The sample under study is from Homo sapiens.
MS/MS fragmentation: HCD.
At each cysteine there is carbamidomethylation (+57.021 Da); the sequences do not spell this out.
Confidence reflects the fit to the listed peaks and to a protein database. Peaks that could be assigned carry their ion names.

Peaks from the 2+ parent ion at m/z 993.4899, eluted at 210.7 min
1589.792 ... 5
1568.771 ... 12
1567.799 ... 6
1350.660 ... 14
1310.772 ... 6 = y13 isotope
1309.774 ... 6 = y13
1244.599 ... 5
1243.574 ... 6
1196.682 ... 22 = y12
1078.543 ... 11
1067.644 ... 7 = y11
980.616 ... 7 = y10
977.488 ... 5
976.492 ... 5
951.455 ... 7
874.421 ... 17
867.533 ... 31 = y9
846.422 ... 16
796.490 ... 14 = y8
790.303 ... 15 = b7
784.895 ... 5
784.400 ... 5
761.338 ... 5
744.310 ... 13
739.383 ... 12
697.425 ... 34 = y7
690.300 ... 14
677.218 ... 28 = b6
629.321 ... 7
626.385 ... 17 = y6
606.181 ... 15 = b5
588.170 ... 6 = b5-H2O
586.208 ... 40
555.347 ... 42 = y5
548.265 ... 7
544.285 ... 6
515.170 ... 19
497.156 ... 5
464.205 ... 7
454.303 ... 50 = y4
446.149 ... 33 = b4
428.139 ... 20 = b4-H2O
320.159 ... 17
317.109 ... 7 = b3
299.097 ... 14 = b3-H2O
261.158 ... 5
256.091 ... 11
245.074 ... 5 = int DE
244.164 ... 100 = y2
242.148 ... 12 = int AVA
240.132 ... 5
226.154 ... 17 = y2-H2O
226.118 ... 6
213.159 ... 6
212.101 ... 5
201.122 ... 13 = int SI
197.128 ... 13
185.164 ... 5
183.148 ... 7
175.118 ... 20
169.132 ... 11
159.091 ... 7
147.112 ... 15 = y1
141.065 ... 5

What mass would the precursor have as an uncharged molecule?
From (m/z − 1.00728) × 2 we get 1984.965 Da.

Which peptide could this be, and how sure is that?
- (carb)-GTDECAIESIAVAATPIPK, 0.99

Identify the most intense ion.
At m/z 244.164: y2, corresponding to the last 2 residues (PK), charge 1+.